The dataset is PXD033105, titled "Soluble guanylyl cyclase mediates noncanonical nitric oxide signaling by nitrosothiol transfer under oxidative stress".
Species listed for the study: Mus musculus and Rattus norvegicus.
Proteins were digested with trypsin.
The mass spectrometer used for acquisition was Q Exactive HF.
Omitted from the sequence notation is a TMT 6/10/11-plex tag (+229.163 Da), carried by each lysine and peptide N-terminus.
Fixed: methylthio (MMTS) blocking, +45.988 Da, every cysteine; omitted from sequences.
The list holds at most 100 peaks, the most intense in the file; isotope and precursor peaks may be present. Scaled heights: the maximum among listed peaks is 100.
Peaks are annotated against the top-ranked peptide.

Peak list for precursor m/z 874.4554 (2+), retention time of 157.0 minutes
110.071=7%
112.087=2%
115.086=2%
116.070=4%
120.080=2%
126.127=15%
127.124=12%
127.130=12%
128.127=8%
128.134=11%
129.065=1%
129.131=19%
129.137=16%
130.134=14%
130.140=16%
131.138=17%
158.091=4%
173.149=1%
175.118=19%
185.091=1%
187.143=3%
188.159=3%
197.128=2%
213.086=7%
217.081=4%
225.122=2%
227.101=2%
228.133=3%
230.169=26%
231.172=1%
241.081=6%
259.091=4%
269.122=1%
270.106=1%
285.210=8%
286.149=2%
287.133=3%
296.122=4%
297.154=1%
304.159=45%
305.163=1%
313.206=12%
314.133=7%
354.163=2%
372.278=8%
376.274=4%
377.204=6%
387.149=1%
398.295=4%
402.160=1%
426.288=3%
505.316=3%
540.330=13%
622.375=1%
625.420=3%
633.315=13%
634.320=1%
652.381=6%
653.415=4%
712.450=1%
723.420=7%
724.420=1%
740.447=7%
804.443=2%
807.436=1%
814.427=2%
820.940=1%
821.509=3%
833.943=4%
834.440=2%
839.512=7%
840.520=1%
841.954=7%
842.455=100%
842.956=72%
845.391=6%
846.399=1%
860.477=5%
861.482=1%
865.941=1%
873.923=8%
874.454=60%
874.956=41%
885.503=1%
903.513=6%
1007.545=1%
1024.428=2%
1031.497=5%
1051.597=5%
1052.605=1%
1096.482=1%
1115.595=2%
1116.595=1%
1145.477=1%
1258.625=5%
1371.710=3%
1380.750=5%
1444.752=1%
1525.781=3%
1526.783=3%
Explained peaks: 175.118 = y(1) +R, 304.159 = y(2) +E, 633.315 = y(5) +TID, 845.391 = y(7) +PD, 1031.497 = y(9) +SV, 1258.625 = y(11) +NL, 1371.710 = y(12) +I, 377.204 = b(1) +M[Oxidation], 804.443 = b(5), 903.513 = b(6) +V, 1115.595 = b(8) +PD, 1444.752 = b(11) +TID, 158.091 = y(1)-17, 286.149 = y(2)-18, 287.133 = y(2)-17, 402.160 = y(3)-17, 426.288 = b(2)-64, 540.330 = b(3)-64, 653.415 = b(4)-64, 740.447 = b(5)-64, 839.512 = b(6)-64, 885.503 = b(6)-18, 1051.597 = b(8)-64, 1380.750 = b(11)-64, 842.455 = prec-64^2, 865.941 = prec-17^2, 874.454 = prec^2, 296.122 = internal PDT-18, 314.133 = internal PDT, 112.087 = immonium R-17, 230.169 = intact tag, 126.127 = tag reporter, 127.124 = tag reporter, 127.130 = tag reporter, 128.127 = tag reporter, 128.134 = tag reporter, 129.131 = tag reporter, 129.137 = tag reporter, 130.134 = tag reporter, 130.140 = tag reporter, 131.138 = tag reporter, 231.172 = intact tag iso1, 305.163 = y(2) iso1, 634.320 = y(5) iso1, 840.520 = b(6)-64 iso1, 842.956 = prec-64^2 iso1, 846.399 = y(7) iso1, 874.956 = prec^2 iso1, 1052.605 = b(8)-64 iso1, 1116.595 = b(8) iso1
Candidate peptides:
* M[Oxidation]INLSVPDTIDER	almost certain, 99%
Mods: oxidation on M1 | Chemical formula: C71[13C]4H127N18[15N]O26S | Mass error: -3.6 ppm | Intensity explained: 79% | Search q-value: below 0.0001 | Residues the ladder does not order: N3-L4, P7-D8, T9-D11